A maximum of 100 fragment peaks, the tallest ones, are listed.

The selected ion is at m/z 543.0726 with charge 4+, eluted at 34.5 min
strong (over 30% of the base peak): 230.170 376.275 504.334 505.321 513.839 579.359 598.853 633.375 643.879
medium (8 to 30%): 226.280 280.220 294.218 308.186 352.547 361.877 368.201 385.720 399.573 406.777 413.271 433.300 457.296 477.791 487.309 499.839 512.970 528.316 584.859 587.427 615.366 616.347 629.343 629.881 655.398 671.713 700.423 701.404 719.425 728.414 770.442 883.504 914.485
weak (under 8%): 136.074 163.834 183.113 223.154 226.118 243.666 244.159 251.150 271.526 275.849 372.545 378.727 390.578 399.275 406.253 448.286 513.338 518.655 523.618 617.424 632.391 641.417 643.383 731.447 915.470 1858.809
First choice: (+229.16)-K(+229.16)PQTLMELHQEK(+229.16) (confidence 99%)
PTMs: a TMT 6/10/11-plex tag on the N-terminus, a TMT 6/10/11-plex tag on K1 and a TMT 6/10/11-plex tag on K12
Formula: C88[13C]12H168N21[15N]3O26S
Monoisotopic mass: 2168.2596 Da
Error: +0.8 ppm
Backbone bonds with an ion: 10 of 11
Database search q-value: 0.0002
Protein match: Pre-mRNA-splicing factor SLU7 (SLU7, O95391)
Residues: 482-493
Species: Homo sapiens
Observed mass: 2168.261 Da
Order taken from the database: P2-Q3
Fragment annotation: 643.879: b7^2+, 376.275: y1, 230.170: tag ion, 505.321: y2, 513.839: b5^2+, 633.375: y3, 579.359: b6^2+, 457.296: b4^2+, 487.309: y2-18, 700.423: b8^2+, 385.720: y4^2+, 587.427: b1, 616.347: y3-17, 770.442: y4, 308.186: y3-18^2+, 615.366: y3-18, 294.218: b1^2+, 406.777: b3^2+, 512.970: b9^3+, 244.159: y2-18^2+, 223.154: int. LH-28, 226.118: int. PQ, 251.150: int. LH

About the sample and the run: This one is from Homo sapiens. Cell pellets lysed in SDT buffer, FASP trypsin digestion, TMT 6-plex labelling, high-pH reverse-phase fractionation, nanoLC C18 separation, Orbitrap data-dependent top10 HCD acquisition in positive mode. Sample details: strain: SaOS-2; material: osteosarcoma cells; tmt mix: MST4 overexpression and empty vector control, three replicates each. Digestion protease: trypsin. Mass spectrometer: Orbitrap Fusion. Fragmentation method: HCD.